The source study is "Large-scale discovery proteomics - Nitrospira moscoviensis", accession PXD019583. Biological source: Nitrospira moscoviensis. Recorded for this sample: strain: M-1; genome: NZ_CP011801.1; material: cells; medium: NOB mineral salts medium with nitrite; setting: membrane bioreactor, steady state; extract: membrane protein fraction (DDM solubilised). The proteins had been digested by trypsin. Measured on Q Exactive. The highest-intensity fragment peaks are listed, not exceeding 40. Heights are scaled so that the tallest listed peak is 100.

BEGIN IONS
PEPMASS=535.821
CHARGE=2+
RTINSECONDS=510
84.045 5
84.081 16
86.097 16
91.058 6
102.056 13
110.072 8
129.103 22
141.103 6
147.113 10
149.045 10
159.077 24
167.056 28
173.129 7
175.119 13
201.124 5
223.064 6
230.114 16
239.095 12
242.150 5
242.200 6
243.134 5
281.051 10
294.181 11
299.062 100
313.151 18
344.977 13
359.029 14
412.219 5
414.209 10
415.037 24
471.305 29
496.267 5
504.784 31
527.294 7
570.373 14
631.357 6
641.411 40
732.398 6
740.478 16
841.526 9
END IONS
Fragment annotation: 175.12 y(1)+ +R, 471.31 y(4)+ +PAK, 570.37 y(5)+ +V, 641.41 y(6)+ +A, 740.48 y(7)+ +V, 841.53 y(8)+ +T, 159.08 b(2)+ +TG, 230.11 b(3)+ +A, 313.15 b(4)-H2O+, 412.22 b(5)-H2O+, 84.08 imm. K-NH3
Best match: TGATVAVPAKR, 0.99
Calculated monoisotopic mass: 1069.6244 Da; Matched intensity: 33%; Backbone bonds with an ion: 7 of 10; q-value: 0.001; Species: Nitrospira moscoviensis; Order not fixed by the main ion series: T1-G2, P8-K10